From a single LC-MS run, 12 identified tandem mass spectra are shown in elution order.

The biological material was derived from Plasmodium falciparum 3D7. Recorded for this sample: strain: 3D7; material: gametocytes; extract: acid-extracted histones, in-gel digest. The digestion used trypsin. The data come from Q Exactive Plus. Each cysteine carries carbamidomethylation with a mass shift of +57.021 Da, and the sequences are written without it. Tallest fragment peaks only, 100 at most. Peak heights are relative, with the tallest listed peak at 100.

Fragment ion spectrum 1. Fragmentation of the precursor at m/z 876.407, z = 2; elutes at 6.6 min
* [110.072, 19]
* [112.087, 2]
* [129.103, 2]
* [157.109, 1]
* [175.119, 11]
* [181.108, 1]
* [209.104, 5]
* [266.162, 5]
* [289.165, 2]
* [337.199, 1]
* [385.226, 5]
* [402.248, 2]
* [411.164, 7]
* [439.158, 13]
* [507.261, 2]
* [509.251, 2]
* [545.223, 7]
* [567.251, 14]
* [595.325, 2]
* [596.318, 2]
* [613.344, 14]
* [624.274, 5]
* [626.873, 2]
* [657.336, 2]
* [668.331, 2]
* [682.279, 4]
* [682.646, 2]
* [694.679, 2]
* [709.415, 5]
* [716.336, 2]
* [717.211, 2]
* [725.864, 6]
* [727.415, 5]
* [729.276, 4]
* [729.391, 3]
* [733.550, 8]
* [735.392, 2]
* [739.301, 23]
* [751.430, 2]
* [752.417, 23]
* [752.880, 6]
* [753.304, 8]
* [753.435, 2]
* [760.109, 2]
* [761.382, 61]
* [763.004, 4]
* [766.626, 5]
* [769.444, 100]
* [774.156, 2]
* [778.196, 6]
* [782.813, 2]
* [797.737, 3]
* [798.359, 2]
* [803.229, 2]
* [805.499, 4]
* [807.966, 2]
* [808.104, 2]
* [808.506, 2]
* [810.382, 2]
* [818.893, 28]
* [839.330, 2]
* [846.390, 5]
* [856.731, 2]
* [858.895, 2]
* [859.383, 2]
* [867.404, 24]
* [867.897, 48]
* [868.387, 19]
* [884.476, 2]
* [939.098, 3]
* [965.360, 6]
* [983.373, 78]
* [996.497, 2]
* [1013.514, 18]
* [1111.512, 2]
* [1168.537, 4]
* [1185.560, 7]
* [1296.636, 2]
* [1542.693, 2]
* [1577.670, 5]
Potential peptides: {"DDAHKGDEDPNRLNR": "99%"}
Measured neutral mass: 1750.799 Da
Fragment annotation:
y6 769.444
b9 983.373
y13 2+ 761.382
prec-NH3 2+ 867.897
y14 2+ 818.893
prec-H2O 2+ 867.404
b7 739.301
y6-NH3 752.417
imm(H) 110.072
y8 1013.514
b5 567.251
b4 439.158
y1 175.119
y10 1185.560
a4 411.164
y12 2+ 725.864
b9-H2O 965.360
int HK 266.162
b6 624.274
int AH 209.104
y10-NH3 1168.537
y7 884.476
y8-NH3 996.497
imm(R-NH3) 112.087
y3 402.248
y9-NH3 1111.512
y8 2+ 507.261
y11-NH3 1296.636
y2 289.165
y14-NH3 2+ 810.382
y11 2+ 657.336
y1-H2O 157.109
int AH-CO 181.108
int AHK 337.199

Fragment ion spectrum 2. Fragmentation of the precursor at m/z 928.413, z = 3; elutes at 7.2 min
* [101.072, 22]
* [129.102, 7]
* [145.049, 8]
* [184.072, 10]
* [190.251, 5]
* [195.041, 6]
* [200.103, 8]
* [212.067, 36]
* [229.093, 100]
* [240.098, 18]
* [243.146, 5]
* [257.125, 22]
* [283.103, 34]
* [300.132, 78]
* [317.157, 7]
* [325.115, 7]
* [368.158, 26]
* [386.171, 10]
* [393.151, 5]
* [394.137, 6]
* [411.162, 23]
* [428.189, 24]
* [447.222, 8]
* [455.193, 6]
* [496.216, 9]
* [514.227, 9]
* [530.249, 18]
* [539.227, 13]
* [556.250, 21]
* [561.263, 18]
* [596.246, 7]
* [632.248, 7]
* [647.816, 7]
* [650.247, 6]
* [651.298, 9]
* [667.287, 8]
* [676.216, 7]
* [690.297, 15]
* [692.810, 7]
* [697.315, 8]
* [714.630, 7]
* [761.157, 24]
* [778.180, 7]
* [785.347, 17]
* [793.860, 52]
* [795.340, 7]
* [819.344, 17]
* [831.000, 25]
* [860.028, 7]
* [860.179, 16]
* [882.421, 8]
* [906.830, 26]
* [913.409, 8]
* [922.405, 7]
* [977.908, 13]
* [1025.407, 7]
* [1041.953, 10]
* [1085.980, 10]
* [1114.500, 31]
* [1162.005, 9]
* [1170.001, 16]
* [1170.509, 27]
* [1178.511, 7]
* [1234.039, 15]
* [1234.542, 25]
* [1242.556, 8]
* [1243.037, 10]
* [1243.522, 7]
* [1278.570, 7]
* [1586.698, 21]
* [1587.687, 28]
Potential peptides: {"NNAQQGAQQEQPNNENKAEENKDNA": "90%"}
Measured neutral mass: 2782.217 Da
Fragment annotation:
b2 229.093
b3 300.132
y14 2+ 793.860
b2-NH3 212.067
b3-NH3 283.103
y20 2+ 1114.500
y21-NH3 2+ isotope 1170.509
int QQE-H2O 368.158
y22-NH3 2+ isotope 1234.542
b4 428.189
b4-NH3 411.162
imm(Q) 101.072
int QQ 257.125
y14 1586.698
b5 556.250
y5 561.263
y7 819.344
y14-NH3 2+ 785.347
y21-NH3 2+ 1170.001
y22-NH3 2+ 1234.039
y6 690.297
b5-NH3 539.227
y17-NH3 2+ 977.908
y18-NH3 2+ 1041.953
y19 2+ 1085.980
int QQE 386.171
int QQEQ 514.227
y4 447.222
b7-NH3 667.287
int AQ 200.103
y16-H2O 2+ 913.409
y22 2+ 1242.556
b6-NH3 596.246
y16 2+ 922.405
b8-NH3 795.340
y21 2+ 1178.511
int NK 243.146

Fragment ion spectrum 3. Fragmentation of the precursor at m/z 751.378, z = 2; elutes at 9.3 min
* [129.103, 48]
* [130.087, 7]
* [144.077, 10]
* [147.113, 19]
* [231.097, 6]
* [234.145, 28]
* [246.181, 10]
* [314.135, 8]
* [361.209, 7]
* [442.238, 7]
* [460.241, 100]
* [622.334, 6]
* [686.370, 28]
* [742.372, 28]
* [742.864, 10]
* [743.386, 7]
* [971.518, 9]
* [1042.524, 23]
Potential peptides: {"EESGKNVNALPESK": "90%"}
Measured neutral mass: 1500.741 Da
Fragment annotation:
y4 460.241
y1-H2O 129.103
prec-H2O 2+ 742.372
y2 234.145
b10 1042.524
y1 147.113
prec-NH3 2+ 742.864
y9 971.518
int PES 314.135
y1-NH3 130.087
a2 231.097
y12 2+ 622.334

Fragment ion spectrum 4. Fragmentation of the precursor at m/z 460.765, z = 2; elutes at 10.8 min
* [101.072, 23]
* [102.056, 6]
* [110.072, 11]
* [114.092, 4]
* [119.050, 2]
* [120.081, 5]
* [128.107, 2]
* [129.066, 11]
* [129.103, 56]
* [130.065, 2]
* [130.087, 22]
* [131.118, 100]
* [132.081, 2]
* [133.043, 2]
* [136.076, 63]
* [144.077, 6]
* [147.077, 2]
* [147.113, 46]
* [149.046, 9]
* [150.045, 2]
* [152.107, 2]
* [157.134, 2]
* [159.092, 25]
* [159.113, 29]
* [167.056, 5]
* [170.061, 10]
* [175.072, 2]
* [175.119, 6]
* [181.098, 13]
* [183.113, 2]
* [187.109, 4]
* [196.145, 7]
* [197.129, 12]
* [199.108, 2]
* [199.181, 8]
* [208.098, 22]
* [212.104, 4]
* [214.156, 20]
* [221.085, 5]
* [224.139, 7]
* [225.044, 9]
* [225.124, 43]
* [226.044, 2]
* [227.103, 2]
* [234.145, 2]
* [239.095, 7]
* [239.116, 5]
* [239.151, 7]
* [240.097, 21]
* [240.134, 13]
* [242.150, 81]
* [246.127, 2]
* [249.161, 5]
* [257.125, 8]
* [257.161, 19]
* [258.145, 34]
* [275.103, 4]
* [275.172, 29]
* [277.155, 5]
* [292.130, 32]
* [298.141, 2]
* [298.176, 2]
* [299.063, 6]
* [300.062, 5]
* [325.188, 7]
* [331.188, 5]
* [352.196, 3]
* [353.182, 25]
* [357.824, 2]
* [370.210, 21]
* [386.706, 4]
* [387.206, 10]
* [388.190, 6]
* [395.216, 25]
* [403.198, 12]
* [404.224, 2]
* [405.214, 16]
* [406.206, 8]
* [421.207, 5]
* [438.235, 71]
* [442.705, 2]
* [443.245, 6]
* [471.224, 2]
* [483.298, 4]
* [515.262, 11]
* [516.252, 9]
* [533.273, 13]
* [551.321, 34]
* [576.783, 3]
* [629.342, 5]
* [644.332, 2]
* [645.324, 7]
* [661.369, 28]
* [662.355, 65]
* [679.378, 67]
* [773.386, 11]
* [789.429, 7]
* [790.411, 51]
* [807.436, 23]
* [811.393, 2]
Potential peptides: {"LQQIYQK": "99%"}
Measured neutral mass: 919.515 Da
Fragment annotation:
b2 242.150
y3 438.235
y5 679.378
y5-NH3 662.355
imm(Y) 136.076
y1-H2O 129.103
y6-NH3 790.411
y1 147.113
b2-NH3 225.124
y4 551.321
y2-NH3 258.145
int YQ 292.130
y2 275.172
b3-NH3 353.182
imm(Q) 101.072
y6 807.436
y1-NH3 130.087
b3 370.210
a2 214.156
y2-H2O 257.161
int QIY 405.214
int QQIY 533.273
int QQ 257.125
b2-H2O 224.139
int IY 277.155
int IY-CO 249.161
y3-NH3 421.207
b4 483.298
b3-H2O 352.196
y6 2+ 404.224

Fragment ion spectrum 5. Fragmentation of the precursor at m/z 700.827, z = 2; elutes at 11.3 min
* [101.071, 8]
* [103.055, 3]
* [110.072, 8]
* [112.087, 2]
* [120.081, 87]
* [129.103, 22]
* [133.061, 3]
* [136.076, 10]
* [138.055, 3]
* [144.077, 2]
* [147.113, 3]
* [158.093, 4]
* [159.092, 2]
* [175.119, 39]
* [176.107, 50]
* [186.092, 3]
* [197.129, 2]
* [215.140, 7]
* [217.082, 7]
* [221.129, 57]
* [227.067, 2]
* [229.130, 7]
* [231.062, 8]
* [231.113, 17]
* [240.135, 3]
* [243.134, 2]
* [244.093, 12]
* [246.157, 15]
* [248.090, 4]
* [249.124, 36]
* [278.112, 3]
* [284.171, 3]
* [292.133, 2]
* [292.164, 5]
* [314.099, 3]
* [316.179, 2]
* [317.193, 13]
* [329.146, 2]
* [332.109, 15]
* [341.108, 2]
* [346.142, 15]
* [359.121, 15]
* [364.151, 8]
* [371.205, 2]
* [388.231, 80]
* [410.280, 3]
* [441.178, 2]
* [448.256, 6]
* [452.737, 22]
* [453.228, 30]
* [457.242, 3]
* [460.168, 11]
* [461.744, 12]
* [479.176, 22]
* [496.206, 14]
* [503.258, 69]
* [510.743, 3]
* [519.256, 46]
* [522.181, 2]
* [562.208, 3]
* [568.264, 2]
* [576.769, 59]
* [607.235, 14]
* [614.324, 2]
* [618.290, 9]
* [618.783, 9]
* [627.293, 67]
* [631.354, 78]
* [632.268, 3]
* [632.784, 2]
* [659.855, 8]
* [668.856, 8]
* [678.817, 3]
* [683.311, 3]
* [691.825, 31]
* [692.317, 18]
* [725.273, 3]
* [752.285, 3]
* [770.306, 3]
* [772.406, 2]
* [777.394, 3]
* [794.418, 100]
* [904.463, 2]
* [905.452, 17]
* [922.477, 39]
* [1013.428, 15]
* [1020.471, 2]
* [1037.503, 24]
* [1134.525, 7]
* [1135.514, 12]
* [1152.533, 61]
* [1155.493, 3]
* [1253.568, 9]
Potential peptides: {"FTDDQYKDAAAR": "99%"}
Measured neutral mass: 1399.639 Da
Fragment annotation:
y7 794.418
imm(F) 120.081
y4 388.231
y6 631.354
y5 503.258
y11 2+ 627.293
y10 1152.533
y10 2+ 576.769
a2 221.129
y9 2+ 519.256
y8 922.477
y1 175.119
b2 249.124
prec-H2O 2+ 691.825
y8-NH3 2+ 453.228
y9 1037.503
b4 479.176
y8-H2O 2+ 452.737
prec-NH3 2+ 692.317
y8-NH3 905.452
b2-H2O 231.113
b8 1013.428
int TDD 332.109
b3-H2O 346.142
y2 246.157
int DDQ 359.121
b5 607.235
y3 317.193
y8 2+ 461.744
int DQ 244.093
int TDDQ 460.168
imm(Y) 136.076
y11 1253.568
y11-H2O 2+ 618.290
y11-NH3 2+ 618.783
b3 364.151
int DD 231.062
imm(Q) 101.071
y2-NH3 229.130
int TD 217.082
y10-H2O 1134.525
int YK 292.164
y1-NH3 158.093
b6-H2O 752.285
y7-NH3 777.394
y9-NH3 2+ 510.743
int TDD-H2O 314.099
b6 770.306
b10 1155.493
y9-NH3 1020.471
y8-H2O 904.463
y6 2+ 316.179
y6-NH3 614.324
int DDQY 522.181
y4-NH3 371.205
imm(R-NH3) 112.087
int DAAA 329.146

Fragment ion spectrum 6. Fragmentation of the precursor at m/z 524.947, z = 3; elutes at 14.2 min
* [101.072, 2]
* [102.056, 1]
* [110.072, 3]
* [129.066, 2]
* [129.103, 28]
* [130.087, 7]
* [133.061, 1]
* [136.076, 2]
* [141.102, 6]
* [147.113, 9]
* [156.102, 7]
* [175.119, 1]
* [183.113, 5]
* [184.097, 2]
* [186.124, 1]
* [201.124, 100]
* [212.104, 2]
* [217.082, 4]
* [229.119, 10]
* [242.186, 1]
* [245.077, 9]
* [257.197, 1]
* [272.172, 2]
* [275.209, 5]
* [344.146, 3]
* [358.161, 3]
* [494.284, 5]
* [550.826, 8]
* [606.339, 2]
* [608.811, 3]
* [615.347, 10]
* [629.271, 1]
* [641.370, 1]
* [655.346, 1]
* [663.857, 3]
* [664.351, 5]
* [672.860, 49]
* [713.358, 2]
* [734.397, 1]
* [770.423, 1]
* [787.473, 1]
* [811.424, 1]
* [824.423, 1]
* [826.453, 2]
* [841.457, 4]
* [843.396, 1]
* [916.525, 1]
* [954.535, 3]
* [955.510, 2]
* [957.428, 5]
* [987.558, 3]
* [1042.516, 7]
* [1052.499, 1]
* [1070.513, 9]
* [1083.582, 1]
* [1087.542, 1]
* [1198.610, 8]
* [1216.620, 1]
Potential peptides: {"DIDELAERENLKK": "99%"}
Measured neutral mass: 1571.819 Da
Fragment annotation:
a2 201.124
y11 2+ 672.860
y1-H2O 129.103
b2 229.119
y10 2+ 615.347
y1 147.113
int DE 245.077
y9 2+ 550.826
y1-NH3 130.087
y8 2+ 494.284
y2 275.209
y11-NH3 2+ 664.351
int DE-CO 217.082
int IDE 358.161
y11-H2O 2+ 663.857
y8 987.558
b3 344.146
y10-H2O 2+ 606.339
int LK 242.186
y6 787.473
imm(E) 102.056
y2-H2O 257.197
y7 916.525

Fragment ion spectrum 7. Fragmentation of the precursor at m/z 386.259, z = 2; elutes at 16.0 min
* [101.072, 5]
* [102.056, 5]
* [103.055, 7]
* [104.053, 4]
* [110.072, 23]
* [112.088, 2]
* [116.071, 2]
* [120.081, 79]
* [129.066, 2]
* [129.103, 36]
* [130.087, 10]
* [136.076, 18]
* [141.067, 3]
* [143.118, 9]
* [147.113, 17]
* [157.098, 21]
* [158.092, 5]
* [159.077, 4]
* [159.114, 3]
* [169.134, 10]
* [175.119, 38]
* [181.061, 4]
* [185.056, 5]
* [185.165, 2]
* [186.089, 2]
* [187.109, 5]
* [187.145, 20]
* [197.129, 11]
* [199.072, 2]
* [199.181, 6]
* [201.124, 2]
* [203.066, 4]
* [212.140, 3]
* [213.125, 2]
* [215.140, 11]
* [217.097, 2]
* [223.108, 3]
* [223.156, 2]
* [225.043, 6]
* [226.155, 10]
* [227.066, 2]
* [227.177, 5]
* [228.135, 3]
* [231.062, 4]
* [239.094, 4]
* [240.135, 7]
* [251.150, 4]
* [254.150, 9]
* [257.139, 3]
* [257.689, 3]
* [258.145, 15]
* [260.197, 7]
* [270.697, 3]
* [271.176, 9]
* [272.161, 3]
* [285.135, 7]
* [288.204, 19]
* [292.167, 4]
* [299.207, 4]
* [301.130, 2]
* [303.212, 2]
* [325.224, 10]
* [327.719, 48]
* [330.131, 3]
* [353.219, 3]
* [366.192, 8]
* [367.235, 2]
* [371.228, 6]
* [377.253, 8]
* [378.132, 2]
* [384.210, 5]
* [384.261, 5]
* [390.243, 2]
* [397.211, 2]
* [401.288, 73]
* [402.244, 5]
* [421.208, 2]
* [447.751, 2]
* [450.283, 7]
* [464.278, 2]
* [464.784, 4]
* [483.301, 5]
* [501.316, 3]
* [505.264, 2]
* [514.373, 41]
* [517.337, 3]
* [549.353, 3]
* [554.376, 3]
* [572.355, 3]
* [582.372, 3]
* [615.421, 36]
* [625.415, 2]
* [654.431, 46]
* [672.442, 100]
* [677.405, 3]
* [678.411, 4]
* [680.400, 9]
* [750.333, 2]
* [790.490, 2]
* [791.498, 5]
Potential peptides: {"VGTIILR": "98%"}
Measured neutral mass: 770.503 Da
Fragment annotation:
y6 672.442
y3 401.288
y6-H2O 2+ 327.719
y6-H2O 654.431
y4 514.373
y1 175.119
y5 615.421
a2 129.103
b2 157.098
int TI-CO 187.145
y2 288.204
b3 258.145
int TI 215.140
int TI-H2O 197.129
int GTI-H2O 254.150
y2-NH3 271.176
prec-H2O 2+ 377.253
b3-H2O 240.135
b4 371.228
int II-CO 199.181
y3-NH3 384.261
int II 227.177
y1-NH3 158.092
y5-H2O 2+ 299.207
int GT 159.077
b4-H2O 353.219
int GTI 272.161
int GT-H2O 141.067
y4 2+ 257.689
imm(R-NH3) 112.088

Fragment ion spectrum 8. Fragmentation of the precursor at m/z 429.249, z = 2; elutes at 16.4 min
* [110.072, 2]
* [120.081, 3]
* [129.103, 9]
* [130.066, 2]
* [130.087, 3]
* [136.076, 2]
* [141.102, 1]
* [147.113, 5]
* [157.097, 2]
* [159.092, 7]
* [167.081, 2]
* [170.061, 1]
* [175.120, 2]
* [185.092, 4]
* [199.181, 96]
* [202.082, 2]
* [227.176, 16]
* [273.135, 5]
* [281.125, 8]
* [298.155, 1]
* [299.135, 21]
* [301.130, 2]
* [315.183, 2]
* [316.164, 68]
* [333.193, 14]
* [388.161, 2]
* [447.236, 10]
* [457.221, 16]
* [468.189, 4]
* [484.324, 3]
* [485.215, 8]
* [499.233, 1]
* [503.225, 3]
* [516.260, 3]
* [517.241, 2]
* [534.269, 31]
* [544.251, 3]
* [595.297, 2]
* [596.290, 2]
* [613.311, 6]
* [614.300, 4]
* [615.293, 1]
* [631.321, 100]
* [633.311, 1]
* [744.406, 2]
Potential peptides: {"LLPSNWK": "99%"}
Measured neutral mass: 856.483 Da
Fragment annotation:
y5 631.321
a2 199.181
y5 2+ 316.164
y4 534.269
int PSN 299.135
b2 227.176
y2 333.193
y3 447.236
y1-H2O 129.103
int PSNW 485.215
int PSN-H2O 281.125
imm(W) 159.092
y5-H2O 613.311
y1 147.113
int NW-CO 273.135
int PS 185.092
y5-NH3 614.300
y1-NH3 130.087
y4-H2O 516.260
int NW 301.130
y4-NH3 517.241
int PS-CO 157.097
y6 744.406
int SN 202.082
int PS-H2O 167.081
y2-H2O 315.183
int SNW 388.161

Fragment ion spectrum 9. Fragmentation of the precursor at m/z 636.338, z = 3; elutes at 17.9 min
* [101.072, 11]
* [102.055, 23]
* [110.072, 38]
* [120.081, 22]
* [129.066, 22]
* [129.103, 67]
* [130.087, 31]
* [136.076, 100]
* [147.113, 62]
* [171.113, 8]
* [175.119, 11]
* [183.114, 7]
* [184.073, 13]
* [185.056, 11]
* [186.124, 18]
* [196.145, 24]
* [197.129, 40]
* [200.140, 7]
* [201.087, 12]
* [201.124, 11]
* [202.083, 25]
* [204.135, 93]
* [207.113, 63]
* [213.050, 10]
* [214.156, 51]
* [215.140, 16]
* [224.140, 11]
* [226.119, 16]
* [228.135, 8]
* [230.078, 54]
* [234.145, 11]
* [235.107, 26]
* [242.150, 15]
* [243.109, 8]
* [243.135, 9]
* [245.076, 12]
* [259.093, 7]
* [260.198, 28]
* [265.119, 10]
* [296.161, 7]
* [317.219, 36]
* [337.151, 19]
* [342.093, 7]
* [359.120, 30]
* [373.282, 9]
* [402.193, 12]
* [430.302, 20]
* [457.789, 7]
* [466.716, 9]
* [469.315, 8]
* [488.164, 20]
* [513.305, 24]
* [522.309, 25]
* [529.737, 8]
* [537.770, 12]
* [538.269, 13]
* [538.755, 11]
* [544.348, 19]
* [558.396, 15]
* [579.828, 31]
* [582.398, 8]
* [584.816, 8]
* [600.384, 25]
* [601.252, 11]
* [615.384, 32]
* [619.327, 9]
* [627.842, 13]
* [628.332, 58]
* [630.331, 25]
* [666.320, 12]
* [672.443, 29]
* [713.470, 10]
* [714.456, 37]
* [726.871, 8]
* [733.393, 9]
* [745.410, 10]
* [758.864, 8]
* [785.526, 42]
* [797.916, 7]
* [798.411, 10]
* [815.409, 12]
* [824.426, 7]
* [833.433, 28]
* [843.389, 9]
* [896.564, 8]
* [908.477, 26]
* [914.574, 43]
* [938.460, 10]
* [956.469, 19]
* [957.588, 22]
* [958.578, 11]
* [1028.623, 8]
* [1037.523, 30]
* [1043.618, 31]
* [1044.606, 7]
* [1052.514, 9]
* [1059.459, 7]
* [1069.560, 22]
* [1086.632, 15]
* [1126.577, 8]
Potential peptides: {"QIAENAGHEGSVVAGNILK": "99%"}
Measured neutral mass: 1905.992 Da
Fragment annotation:
y1-H2O 129.103
y1 147.113
a2 214.156
imm(H) 110.072
y7 714.456
y6 615.384
y1-NH3 130.087
y2 260.198
y17 2+ 833.433
prec-H2O 3+ 630.331
imm(E) 102.055
y5 544.348
b2 242.150
b5-H2O 538.269
b8-H2O 2+ 402.193
b7-H2O 666.320
b17-H2O 2+ 815.409
b2-H2O 224.140
a1 101.072
y16 2+ isotope 798.411
y3 373.282
b9-H2O 2+ 466.716
y15 2+ 733.393
y4-H2O 469.315
int VAG 228.135
int NAG 243.109
b16-H2O 2+ 758.864
b3-NH3 296.161
y16 2+ 797.916
y17-H2O 2+ 824.426

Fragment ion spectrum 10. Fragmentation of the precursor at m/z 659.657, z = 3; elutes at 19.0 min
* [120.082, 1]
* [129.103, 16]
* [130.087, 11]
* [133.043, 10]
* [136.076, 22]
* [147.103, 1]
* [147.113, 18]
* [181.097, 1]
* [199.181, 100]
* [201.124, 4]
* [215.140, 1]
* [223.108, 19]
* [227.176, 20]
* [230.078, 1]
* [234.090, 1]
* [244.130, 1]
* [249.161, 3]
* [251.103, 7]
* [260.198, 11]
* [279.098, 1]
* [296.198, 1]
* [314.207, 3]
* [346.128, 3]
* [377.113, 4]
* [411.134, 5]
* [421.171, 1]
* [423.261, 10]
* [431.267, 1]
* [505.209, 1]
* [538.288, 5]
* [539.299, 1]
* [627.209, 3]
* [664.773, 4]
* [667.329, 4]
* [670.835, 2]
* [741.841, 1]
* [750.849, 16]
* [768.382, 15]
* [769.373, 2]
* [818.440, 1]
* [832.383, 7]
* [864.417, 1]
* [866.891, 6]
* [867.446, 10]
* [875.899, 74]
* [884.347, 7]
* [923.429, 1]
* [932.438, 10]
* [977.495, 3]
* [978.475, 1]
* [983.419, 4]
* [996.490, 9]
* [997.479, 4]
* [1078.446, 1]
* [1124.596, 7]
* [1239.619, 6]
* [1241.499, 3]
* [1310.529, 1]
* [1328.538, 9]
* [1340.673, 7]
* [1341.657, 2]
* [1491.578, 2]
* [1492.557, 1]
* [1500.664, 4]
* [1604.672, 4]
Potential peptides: {"LISYCTDKEVTEDYIK": "99%"}
Measured neutral mass: 1975.949 Da
Fragment annotation:
a2 199.181
y14 2+ 875.899
imm(Y) 136.076
b2 227.176
int SY-CO 223.108
y1 147.113
y12 2+ 750.849
y1-H2O 129.103
y6 768.382
y1-NH3 130.087
y2 260.198
y3 423.261
imm(C(cam)) 133.043
y15 2+ 932.438
y7 867.446
y8 996.490
y11 1340.673
y13 2+ 832.383
y9 1124.596
int SY 251.103
y10 1239.619
y14-H2O 2+ 866.891
int SYC 411.134
y4 538.288
y5 667.329
int IS 201.124
int CTD 377.113
int TED 346.128
b3 314.207
y11 2+ 670.835
int DY 279.098
int CTDK 505.209
y12-H2O 2+ 741.841
y8-H2O 978.475
y15-H2O 2+ 923.429
int DK 244.130
b3-H2O 296.198

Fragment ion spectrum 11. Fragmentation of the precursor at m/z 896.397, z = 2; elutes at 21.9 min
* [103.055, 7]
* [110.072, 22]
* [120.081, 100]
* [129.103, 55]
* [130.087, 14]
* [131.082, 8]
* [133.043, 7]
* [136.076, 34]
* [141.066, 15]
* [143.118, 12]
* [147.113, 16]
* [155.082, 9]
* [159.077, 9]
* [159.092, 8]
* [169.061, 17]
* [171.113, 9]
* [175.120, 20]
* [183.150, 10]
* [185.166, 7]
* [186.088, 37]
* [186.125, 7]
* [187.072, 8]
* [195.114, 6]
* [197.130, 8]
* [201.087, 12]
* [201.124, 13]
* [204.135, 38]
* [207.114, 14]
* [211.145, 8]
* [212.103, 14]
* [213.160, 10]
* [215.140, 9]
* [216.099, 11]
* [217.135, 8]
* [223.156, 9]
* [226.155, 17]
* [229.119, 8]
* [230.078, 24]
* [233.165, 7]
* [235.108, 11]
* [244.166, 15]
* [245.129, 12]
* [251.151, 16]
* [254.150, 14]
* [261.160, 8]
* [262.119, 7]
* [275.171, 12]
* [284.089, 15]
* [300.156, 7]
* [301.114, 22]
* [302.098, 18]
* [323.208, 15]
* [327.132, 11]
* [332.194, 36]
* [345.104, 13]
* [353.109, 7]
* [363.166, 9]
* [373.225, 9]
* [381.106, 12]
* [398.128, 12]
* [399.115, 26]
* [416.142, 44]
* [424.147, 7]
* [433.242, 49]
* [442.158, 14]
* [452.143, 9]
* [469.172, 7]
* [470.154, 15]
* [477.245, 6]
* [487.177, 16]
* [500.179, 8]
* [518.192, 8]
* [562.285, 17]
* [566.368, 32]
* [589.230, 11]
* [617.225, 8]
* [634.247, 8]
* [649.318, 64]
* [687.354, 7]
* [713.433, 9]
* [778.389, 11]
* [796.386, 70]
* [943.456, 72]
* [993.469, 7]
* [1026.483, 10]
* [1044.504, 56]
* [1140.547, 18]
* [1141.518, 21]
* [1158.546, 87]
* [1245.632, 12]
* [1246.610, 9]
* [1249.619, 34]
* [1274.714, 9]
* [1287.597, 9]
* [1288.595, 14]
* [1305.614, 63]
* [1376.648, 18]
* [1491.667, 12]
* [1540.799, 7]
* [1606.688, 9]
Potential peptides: {"ANDDAFNTFFSETGAGK": "99%"}
Measured neutral mass: 1790.779 Da
Fragment annotation:
imm(F) 120.081
y11 1158.546
y9 943.456
y8 796.386
y7 649.318
y12 1305.614
y10 1044.504
y1-H2O 129.103
y5 433.242
b4 416.142
y2 204.135
b2 186.088
y4 332.194
b4-NH3 399.115
int ND 230.078
b3 301.114
y11-NH3 1141.518
int DDA 302.098
y11-H2O 1140.547
y13 1376.648
b2-NH3 169.061
y6 562.285
y1 147.113
b5 487.177
b3-NH3 284.089
int TG-H2O 141.066
b5-NH3 470.154
y12-NH3 1288.595
y1-NH3 130.087
int FS-CO 207.114
int NDD 345.104
b4-H2O 398.128
y3 275.171
y14 1491.667
int FS 235.108
int NT 216.099
y10-H2O 1026.483
int TG 159.077
int FNT 363.166
y15 1606.688
y12-H2O 1287.597
b6 634.247
int TG-CO 131.082
b6-NH3 617.225
int DA 187.072
y2-H2O 186.125
b5-H2O 469.172
int FN 262.119

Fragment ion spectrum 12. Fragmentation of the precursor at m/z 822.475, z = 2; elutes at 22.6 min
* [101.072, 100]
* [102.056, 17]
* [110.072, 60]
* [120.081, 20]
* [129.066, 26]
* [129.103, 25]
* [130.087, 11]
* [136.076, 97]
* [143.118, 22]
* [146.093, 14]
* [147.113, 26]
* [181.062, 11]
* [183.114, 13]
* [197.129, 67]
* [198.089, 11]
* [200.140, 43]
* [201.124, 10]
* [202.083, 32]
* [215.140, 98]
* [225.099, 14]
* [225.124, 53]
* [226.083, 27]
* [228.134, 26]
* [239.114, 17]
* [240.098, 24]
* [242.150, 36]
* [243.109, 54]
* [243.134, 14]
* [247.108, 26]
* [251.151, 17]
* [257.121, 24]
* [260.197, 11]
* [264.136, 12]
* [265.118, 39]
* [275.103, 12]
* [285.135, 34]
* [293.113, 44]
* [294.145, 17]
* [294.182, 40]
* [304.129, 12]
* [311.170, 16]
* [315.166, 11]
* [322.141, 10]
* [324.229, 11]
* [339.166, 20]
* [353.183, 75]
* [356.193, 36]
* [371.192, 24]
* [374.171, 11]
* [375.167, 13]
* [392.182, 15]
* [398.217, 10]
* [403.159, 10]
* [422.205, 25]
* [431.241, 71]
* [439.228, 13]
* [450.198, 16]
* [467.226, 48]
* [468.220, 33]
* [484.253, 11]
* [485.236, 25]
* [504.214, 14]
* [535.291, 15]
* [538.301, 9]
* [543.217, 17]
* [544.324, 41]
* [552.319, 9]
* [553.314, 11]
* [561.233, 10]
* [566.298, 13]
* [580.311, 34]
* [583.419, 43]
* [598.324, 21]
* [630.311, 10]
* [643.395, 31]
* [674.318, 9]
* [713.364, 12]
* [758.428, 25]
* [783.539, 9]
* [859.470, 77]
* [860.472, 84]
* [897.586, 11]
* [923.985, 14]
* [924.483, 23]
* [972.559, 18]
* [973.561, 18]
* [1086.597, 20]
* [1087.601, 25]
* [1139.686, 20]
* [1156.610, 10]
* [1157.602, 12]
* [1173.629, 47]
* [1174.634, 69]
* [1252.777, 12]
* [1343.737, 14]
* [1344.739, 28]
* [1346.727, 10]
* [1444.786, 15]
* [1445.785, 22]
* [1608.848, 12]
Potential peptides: {"EYVLNQNSLPLLLK": "90%"}
Measured neutral mass: 1642.935 Da
Fragment annotation:
imm(Q) 101.072
imm(Y) 136.076
b2 293.113
y5 583.419
a2 265.118
y1 147.113
y1-H2O 129.103
y10 1139.686
a1 102.056
b3 392.182
y11 1252.777
b2-H2O 275.103
y2 260.197
y8 897.586
b3-H2O 374.171
y1-NH3 130.087
y7 783.539